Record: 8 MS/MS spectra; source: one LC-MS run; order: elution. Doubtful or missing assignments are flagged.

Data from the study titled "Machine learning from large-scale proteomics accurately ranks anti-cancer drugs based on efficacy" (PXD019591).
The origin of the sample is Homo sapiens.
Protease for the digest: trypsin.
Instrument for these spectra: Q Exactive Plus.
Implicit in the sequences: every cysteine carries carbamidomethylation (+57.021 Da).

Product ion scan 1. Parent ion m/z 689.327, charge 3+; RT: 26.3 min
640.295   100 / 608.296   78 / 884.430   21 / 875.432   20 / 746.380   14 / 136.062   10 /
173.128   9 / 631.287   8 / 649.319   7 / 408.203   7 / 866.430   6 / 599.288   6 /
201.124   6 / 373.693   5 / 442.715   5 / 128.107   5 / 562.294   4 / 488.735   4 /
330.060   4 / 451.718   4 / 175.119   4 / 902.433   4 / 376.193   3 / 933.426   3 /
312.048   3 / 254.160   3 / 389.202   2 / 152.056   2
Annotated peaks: 175.119 -> y1, 376.193 -> y3, 562.294 -> y5, 649.319 -> y6, 746.380 -> y7, 373.693 -> y7²⁺, 933.426 -> y17²⁺, 201.124 -> b2, 408.203 -> y8-H3PO4²⁺, 902.433 -> y9-H3PO4, 451.718 -> y9-H3PO4²⁺, 173.128 -> a2
Candidates:
- VTPRPQQTSASS[+79.9663]PSSVNSR [85%]
- VTPRPQQTSAS[+79.9663]SPSSVNSR [5%]
Elemental formula: C80H137N28O34P
Theoretical neutral mass: 2064.9590 Da
Protein's organism: Homo sapiens

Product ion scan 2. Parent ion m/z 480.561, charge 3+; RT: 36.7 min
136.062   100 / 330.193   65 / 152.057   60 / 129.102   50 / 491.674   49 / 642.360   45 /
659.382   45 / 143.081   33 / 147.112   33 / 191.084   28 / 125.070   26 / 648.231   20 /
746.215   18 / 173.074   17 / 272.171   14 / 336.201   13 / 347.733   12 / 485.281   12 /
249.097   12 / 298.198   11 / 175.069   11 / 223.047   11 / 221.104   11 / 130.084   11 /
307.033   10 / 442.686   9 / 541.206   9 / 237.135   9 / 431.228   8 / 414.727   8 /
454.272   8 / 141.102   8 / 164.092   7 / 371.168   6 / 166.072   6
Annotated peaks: 147.112 -> y1, 298.198 -> y5²⁺, 347.733 -> y6²⁺, 249.097 -> b2, 746.215 -> b6, 491.674 -> b8²⁺, 541.206 -> b9²⁺, 129.102 -> y1-H2O, 130.084 -> y1-NH3, 648.231 -> b6-H3PO4, 442.686 -> b8-H3PO4²⁺, 221.104 -> a2, 336.201 -> internal VHV
Candidates:
- [-17.0265]-QHS[+79.9663]SQDVHVVLK [65%]
- [-17.0265]-QHSS[+79.9663]QDVHVVLK [35%]
Protein's organism: Homo sapiens

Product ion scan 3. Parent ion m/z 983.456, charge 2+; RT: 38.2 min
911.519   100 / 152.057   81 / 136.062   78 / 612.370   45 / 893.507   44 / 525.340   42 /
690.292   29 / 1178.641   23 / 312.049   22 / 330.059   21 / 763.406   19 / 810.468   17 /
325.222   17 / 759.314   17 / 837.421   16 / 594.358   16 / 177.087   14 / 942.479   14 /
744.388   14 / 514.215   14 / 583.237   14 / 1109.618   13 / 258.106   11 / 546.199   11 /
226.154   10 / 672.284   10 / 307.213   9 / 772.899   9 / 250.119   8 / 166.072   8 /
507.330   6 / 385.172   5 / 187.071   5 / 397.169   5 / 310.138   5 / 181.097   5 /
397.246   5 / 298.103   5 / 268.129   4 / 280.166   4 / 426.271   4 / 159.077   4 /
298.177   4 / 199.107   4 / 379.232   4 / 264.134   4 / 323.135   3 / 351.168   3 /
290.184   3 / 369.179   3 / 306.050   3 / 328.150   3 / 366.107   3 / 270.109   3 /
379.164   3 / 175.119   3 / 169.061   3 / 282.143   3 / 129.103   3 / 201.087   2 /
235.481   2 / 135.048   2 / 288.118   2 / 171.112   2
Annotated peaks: 177.087 -> y2, 690.292 -> y7, 226.154 -> b2, 325.222 -> b3, 426.271 -> b4, 525.340 -> b5, 612.370 -> b6, 810.468 -> b8, 911.519 -> b9, 1109.618 -> b11, 159.077 -> y2-H2O, 288.118 -> y3-H2O, 672.284 -> y7-H2O, 759.314 -> y8-H3PO4, 307.213 -> b3-H2O, 507.330 -> b5-H2O, 594.358 -> b6-H2O, 893.507 -> b9-H2O, 1178.641 -> b12-H3PO4, 169.061 -> internal EG-H2O, 171.112 -> internal PT-CO, 181.097 -> internal PT-H2O, 187.071 -> internal EG, 199.107 -> internal PT, 201.087 -> internal EA, 258.106 -> internal GEA, 280.166 -> internal PVT-H2O, 298.177 -> internal PVT, 310.138 -> internal PTE-H2O, 328.150 -> internal PTE, 366.107 -> internal PTS[+79.9663], 385.172 -> internal PTEG, 397.246 -> internal PVTV, 514.215 -> internal PTEGE
Candidates:
- KPVTVSPTTPTS[+79.9663]PTEGEAS [98%]
Elemental formula: C80H133N20O35P
Theoretical neutral mass: 1964.8980 Da
Protein's organism: Homo sapiens

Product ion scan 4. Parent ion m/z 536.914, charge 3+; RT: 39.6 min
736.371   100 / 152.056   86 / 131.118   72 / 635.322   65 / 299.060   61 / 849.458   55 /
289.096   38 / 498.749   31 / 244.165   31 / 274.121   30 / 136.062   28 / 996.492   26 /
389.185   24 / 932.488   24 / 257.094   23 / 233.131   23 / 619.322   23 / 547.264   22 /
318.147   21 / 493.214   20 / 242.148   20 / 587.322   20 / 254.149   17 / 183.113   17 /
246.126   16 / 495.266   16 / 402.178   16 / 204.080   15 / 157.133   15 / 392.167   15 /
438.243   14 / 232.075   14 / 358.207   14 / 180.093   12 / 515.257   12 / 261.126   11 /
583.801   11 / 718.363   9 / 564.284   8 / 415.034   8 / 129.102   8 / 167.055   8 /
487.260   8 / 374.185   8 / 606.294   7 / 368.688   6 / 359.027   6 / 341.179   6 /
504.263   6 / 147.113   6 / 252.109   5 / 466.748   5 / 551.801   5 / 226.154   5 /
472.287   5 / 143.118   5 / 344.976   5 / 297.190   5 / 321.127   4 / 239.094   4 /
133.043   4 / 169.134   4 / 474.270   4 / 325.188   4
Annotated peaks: 147.113 -> y1, 244.165 -> y2, 358.207 -> y3, 495.266 -> y4, 274.121 -> b2, 402.178 -> b4, 515.257 -> b5, 129.102 -> y1-H2O, 226.154 -> y2-H2O, 341.179 -> y3-NH3, 564.284 -> y5-H3PO4, 635.322 -> y6-H3PO4, 736.371 -> y7-H3PO4, 368.688 -> y7-H3PO4²⁺, 849.458 -> y8-H3PO4, 996.492 -> y9-H3PO4, 498.749 -> y9-H3PO4²⁺, 583.801 -> y11-H3PO4²⁺, 619.322 -> y12-H3PO4²⁺, 246.126 -> a2, 374.185 -> a4, 242.148 -> internal AGI, 289.096 -> internal CAG, 318.147 -> internal GIM[+15.9949], 389.185 -> internal AGIM[+15.9949], 133.043 -> immonium C(cam)
Candidates:
- LCAGIM[+15.9949]ITAS[+79.9663]HNPK [95%]
Elemental formula: C64H110N19O23PS2
Theoretical neutral mass: 1607.7201 Da
Protein's organism: Homo sapiens

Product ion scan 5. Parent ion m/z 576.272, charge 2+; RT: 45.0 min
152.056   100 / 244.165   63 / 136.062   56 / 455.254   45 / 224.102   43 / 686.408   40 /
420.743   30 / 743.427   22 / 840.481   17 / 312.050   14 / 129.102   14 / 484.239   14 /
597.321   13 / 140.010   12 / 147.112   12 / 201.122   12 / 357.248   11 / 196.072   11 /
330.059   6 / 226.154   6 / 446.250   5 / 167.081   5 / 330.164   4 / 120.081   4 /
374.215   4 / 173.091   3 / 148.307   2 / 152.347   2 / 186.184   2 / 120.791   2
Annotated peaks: 147.112 -> y1, 244.165 -> y2, 357.248 -> y3, 686.408 -> y6, 743.427 -> y7, 840.481 -> y8, 420.743 -> y8²⁺, 129.102 -> y1-H2O, 226.154 -> y2-H2O, 455.254 -> y9-H3PO4²⁺, 201.122 -> internal SL, 330.164 -> internal SLE, 484.239 -> internal PGSLE, 597.321 -> internal PGSLEI
Candidates:
- GSS[+79.9663]PGSLEIPK [98%]
Elemental formula: C46H79N12O20P
Theoretical neutral mass: 1150.5271 Da
Protein's organism: Homo sapiens

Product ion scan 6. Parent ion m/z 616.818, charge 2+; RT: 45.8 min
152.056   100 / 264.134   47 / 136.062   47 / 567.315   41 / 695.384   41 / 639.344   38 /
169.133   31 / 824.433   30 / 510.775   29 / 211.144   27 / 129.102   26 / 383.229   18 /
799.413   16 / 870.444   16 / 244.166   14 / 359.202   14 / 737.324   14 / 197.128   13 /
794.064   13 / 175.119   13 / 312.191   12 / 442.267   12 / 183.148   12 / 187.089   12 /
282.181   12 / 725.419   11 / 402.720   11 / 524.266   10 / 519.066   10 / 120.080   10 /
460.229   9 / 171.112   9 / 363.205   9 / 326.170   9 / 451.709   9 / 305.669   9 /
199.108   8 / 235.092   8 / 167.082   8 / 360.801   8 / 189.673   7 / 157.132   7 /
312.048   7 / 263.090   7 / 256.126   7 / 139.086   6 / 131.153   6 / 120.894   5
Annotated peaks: 244.166 -> y2, 442.267 -> y4, 737.324 -> y7, 199.108 -> b2, 312.191 -> b3, 383.229 -> b4, 129.102 -> y1-H2O, 639.344 -> y7-H3PO4, 171.112 -> a2
Candidates:
- TPLALAGS[+79.9663]PTPK [90%]
Elemental formula: C52H90N13O19P
Theoretical neutral mass: 1231.6214 Da
Protein's organism: Homo sapiens

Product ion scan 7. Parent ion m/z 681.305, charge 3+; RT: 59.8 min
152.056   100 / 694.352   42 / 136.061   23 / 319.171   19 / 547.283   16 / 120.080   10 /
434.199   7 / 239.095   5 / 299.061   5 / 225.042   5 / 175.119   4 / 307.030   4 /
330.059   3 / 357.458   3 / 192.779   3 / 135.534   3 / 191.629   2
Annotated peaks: 175.119 -> y1, 319.171 -> y3, 434.199 -> y4, 547.283 -> y5, 694.352 -> y6, 120.080 -> immonium F
Candidates:
- FTSQGS[+79.9663]YGVAGNVFIDSGR [30%]
- FTS[+79.9663]QGSYGVAGNVFIDSGR [25%]
- FT[+79.9663]SQGSYGVAGNVFIDSGR [20%]
- FTSQGSY[+79.9663]GVAGNVFIDSGR [15%]
Protein's organism: Homo sapiens

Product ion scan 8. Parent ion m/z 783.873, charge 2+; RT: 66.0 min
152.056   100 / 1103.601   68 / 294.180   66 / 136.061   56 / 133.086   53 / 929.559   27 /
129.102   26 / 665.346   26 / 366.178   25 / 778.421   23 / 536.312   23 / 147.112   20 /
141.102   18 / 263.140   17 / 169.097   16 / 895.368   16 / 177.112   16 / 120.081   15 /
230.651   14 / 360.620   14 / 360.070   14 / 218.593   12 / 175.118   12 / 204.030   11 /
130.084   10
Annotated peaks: 147.112 -> y1, 294.180 -> y2, 536.312 -> y4, 665.346 -> y5, 778.421 -> y6, 1103.601 -> y9, 169.097 -> b2, 129.102 -> y1-H2O, 130.084 -> y1-NH3, 366.178 -> b4-H3PO4, 141.102 -> a2, 120.081 -> immonium F
Candidates:
- APNT[+79.9663]PDILEIEFK [99%]
Elemental formula: C68H108N15O25P
Theoretical neutral mass: 1565.7378 Da
Protein's organism: Homo sapiens